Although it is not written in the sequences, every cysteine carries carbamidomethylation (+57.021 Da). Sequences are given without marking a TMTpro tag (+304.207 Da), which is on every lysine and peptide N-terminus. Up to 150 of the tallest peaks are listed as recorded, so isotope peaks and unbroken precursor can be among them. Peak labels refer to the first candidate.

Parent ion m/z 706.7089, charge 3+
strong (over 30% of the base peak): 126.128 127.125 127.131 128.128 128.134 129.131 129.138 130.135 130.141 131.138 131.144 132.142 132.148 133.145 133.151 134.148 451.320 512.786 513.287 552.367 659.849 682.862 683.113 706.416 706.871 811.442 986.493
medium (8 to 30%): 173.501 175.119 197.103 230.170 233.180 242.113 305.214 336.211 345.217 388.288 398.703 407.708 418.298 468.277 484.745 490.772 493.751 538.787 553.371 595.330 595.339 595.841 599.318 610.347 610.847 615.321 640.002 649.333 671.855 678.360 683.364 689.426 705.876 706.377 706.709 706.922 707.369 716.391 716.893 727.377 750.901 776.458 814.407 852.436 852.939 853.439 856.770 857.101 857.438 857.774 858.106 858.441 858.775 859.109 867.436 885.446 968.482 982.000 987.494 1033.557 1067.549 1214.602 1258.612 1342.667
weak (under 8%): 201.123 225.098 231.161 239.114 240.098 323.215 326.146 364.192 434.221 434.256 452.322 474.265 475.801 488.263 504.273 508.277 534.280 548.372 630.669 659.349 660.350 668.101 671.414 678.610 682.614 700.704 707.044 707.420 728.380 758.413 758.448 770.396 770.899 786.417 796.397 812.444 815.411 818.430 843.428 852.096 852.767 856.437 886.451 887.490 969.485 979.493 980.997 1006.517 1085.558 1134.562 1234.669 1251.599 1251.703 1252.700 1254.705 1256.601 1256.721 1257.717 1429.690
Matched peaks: {"128.13": "reporter", "130.14": "reporter", "127.13": "reporter", "126.13": "reporter", "132.14": "reporter", "129.13": "reporter", "132.15": "reporter", "131.14": "reporter", "128.13": "reporter", "130.14": "reporter", "129.14": "reporter", "133.15": "reporter", "133.15": "reporter", "134.15": "reporter", "127.13": "reporter", "131.14": "reporter", "451.32": "y1", "552.37": "y2", "986.49": "b6", "727.38": "b3", "689.43": "y3", "468.28": "b1", "599.32": "b2", "305.21": "whole tag", "968.48": "b6-H2O", "776.46": "y4", "814.41": "b4", "885.45": "b5", "336.21": "y3-H2O 2+", "706.71": "parent 3+", "345.22": "y3 2+", "1033.56": "y6", "1214.60": "b8", "553.37": "y2 isotope", "1067.55": "b7-H2O", "1342.67": "b9", "987.49": "b6 isotope", "867.44": "b5-H2O", "796.40": "b4-H2O", "969.49": "b6-H2O isotope", "886.45": "b5 isotope", "815.41": "b4 isotope", "508.28": "y6-H2O 2+", "326.15": "internal-SHT", "707.04": "parent 3+ isotope", "758.45": "y4-H2O", "700.70": "parent-H2O 3+", "1085.56": "b7", "671.41": "y3-H2O", "452.32": "y1 isotope", "728.38": "b3 isotope", "1429.69": "b10", "887.49": "y5-NH3", "786.42": "a4"}
Call: YMQSATVEQSHTK, 0.99
Formula: C79[13C]14H150N20[15N]4O29S; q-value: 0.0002; Neutral mass: 2117.105 Da

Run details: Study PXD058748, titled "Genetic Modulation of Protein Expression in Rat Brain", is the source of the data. Species: Rattus norvegicus. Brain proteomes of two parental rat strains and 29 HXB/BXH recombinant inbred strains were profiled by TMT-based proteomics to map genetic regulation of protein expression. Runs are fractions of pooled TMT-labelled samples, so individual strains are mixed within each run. Experimental condition: material: whole brain. Digest: trypsin. Spectra were recorded on Orbitrap Fusion using HCD fragmentation.